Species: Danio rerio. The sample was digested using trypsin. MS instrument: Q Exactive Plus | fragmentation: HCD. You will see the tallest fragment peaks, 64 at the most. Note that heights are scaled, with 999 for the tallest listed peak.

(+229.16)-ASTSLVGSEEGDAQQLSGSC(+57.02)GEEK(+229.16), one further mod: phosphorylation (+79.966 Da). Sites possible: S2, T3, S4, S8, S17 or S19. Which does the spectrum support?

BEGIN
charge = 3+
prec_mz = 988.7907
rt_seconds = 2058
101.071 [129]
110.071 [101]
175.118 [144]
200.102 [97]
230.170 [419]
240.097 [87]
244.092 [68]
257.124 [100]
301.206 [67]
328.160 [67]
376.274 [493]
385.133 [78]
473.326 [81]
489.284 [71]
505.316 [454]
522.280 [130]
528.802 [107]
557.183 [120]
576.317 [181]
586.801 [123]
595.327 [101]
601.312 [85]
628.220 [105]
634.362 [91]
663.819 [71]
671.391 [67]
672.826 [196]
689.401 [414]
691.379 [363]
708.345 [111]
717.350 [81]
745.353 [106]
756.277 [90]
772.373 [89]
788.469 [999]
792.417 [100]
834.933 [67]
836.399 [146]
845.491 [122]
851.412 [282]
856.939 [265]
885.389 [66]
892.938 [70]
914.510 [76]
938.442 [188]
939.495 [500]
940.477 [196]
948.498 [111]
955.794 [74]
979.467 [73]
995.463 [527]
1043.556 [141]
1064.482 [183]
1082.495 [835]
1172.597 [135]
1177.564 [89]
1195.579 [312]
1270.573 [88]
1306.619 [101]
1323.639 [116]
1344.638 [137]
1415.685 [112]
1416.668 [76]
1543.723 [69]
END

The modification is placed on S8, which gives (+229.16)-ASTSLVGS(+79.97)EEGDAQQLSGSC(+57.02)GEEK(+229.16). The observation of b4 at 576.317, b5 at 689.401 and b6 at 788.469 is consistent with S8 and inconsistent with S4. b4 at 576.317, b5 at 689.401 and b6 at 788.469 can be explained by S8 but not by T3. Putting the modification on S8 matches b4 at 576.317, b5 at 689.401 and b6 at 788.469; putting it on S2 does not.

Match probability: 99%
Fragment ions:
* 788.47 = b6
* 1082.50 = y8
* 995.46 = y7
* 376.27 = y1
* 505.32 = y2
* 230.17 = tag ion
* 689.40 = b5
* 691.38 = y4
* 1195.58 = y9
* 851.41 = y5
* 938.44 = y6
* 1064.48 = y8-H2O
* 576.32 = b4
* 1043.56 = b9-H3PO4
* 1344.64 = b12-H3PO4
* 1172.60 = b10-H3PO4
* 101.07 = Imm-Q
* 845.49 = b7
* 1323.64 = y10
* 1415.69 = b13-H3PO4
* 1306.62 = y10-NH3
* 257.12 = int(QQ)
* 200.10 = int(AQ)
* 634.36 = y3
* 1177.56 = y9-H2O
* 1270.57 = b10
* 717.35 = y11-H2O²⁺
* 914.51 = b8-H3PO4
* 489.28 = b3
* 244.09 = int(GDA)
* 301.21 = b1
* 671.39 = b5-H2O
* 328.16 = int(AQQ)